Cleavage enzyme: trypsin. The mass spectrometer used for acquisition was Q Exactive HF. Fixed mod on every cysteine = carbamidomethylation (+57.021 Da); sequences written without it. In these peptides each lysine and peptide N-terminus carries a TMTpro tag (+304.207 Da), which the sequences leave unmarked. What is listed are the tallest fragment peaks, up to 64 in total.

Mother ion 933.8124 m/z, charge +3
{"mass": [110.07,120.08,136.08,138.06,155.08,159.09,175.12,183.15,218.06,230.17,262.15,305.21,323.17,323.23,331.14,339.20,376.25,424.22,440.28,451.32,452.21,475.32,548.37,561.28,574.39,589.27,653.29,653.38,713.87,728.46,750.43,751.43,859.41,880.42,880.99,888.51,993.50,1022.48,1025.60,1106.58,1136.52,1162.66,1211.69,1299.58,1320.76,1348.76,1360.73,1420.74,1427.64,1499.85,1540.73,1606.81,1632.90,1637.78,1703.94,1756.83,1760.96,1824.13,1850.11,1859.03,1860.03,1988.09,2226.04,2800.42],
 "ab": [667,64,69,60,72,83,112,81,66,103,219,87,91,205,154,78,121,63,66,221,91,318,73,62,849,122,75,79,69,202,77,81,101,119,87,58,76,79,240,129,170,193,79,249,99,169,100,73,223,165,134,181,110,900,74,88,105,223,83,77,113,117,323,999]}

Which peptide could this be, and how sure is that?
AVVPGPAEHPLQYNYTFWYSR
Conf.: 99%

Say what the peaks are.
1637.78 y12; 574.39 b3; 110.07 Imm-H; 2226.04 y18; 475.32 b2; 1299.58 y9; 1025.60 b8; 1427.64 y10; 262.15 y2; 728.46 b5; 1162.66 b9; 1136.52 y8; 1540.73 y11; 589.27 internal-PGPAEH; 376.25 b1; 175.12 y1; 859.41 y6; 323.17 internal-PGPA; 452.21 internal-PGPAE; 1756.83 y13-H2O; 305.21 cleaved tag; 159.09 Imm-W; 1022.48 y7; 339.20 internal-PLQ; 155.08 internal-PG; 136.08 Imm-Y; 120.08 Imm-F

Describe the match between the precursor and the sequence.
A theoretical m/z of 933.8120 puts the error at +0.4 ppm.